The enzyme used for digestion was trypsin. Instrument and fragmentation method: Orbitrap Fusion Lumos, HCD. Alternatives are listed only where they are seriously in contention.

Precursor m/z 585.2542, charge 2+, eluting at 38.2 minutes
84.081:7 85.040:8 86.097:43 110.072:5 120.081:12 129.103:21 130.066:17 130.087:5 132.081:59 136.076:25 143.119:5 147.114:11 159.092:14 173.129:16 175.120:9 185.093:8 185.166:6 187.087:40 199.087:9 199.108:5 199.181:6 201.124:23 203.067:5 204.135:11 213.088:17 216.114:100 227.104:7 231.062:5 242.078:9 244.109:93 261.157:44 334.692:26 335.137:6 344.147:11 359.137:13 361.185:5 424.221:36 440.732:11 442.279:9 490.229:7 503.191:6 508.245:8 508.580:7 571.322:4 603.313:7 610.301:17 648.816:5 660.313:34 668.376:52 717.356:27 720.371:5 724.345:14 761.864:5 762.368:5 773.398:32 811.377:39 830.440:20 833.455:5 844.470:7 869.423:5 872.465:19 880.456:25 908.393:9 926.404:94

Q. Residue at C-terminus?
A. The residue is lysine (K).

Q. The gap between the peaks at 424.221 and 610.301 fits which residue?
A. The gap comes to 186.080. The residue that fits is tryptophan (W), residue mass 186.079.

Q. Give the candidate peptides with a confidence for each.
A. GWDSNWYGGK
P(correct): 99%

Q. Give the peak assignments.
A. 147.114 (y1+), 204.135 (y2+), 261.157 (y3+), 424.221 (y4+), 610.301 (y5+), 724.345 (y6+), 811.377 (y7+), 926.404 (y8+), 244.109 (b2+), 359.137 (b3+), 129.103 (y1-H2O+), 130.087 (y1-NH3+), 908.393 (y8-H2O+), 216.114 (a2+), 203.067 (int(DS)), 503.191 (int(WDSN)), 84.081 (immonium K-NH3), 136.076 (immonium Y), 159.092 (immonium W)
Apparently also in the isolation window: QRPYDIVPDPEVAPR, charge 3, m/z 584.64; its peaks: 175.120 (y1+), 442.279 (y4+), 571.322 (y5+), 660.313 (b5+), 668.376 (y6+), 773.398 (b6+), 872.465 (b7+), 880.456 (y8+)